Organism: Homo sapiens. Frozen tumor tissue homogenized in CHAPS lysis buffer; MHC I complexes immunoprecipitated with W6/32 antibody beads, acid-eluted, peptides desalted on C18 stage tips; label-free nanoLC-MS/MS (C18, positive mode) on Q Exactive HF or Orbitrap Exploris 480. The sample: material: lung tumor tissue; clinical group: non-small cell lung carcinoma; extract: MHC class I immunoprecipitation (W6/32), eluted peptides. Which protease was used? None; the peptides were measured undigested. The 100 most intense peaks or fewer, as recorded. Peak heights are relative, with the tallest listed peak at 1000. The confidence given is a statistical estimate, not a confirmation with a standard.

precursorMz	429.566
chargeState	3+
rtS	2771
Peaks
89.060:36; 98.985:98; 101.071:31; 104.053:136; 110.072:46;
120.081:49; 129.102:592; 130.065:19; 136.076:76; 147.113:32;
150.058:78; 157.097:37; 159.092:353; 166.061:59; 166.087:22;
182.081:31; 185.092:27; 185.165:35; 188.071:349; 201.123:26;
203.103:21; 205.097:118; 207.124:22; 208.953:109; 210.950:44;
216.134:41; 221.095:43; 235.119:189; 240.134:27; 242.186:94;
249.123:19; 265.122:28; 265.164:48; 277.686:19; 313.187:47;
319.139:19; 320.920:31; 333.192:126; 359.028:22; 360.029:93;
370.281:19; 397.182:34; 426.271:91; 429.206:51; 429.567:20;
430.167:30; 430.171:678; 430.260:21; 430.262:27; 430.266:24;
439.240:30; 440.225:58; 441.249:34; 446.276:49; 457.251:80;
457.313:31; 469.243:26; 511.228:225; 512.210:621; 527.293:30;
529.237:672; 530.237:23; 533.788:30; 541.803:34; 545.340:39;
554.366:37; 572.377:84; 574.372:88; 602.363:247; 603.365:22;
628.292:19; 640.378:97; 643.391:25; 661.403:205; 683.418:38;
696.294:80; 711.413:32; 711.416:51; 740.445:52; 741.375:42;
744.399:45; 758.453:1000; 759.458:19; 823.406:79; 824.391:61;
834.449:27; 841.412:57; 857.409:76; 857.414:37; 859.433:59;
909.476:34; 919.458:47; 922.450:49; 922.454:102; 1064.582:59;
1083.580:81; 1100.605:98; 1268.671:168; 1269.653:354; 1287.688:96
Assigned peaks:
758.453 → y6
529.237 → b4
512.210 → b4-NH3
159.092 → imm(W)
511.228 → b4-H2O
661.403 → y5
333.192 → y2
205.097 → y1
242.186 → KI internal
426.271 → PSKI internal
574.372 → y4
696.294 → b6-NH3
823.406 → b7-H2O
824.391 → b7-NH3
1064.582 → b9-H2O
841.412 → b7
740.445 → y6-H2O
446.276 → y3
313.187 → PSK internal
216.134 → SK internal
157.097 → PS-CO internal
554.366 → PSKIK internal
541.803 → b9^2+
397.182 → b3-NH3
101.071 → a1
457.313 → SKIK internal
265.122 → b4^2+
185.092 → PS internal
469.243 → b8-NH3^2+
643.391 → y5-H2O
530.237 → b4 M+1
429.567 → parent^3+
759.458 → y6 M+1
370.281 → KIK internal
Peptide call: QERDPSKIKW
P(correct): 0.99
Not ruled out: none in contention
Formula: C57H91N17O17; Monoisotopic mass: 1285.6779 Da; Share of listed intensity explained: 45%; Cleavages seen: 6 of 9; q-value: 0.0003; From protein: Glyceraldehyde-3-phosphate dehydrogenase (GAPDH, P04406); Residues: 78-87; Protein's organism: Homo sapiens; Precursor neutral mass: 1285.676 Da; Order not shown by the fragments: Q1-D4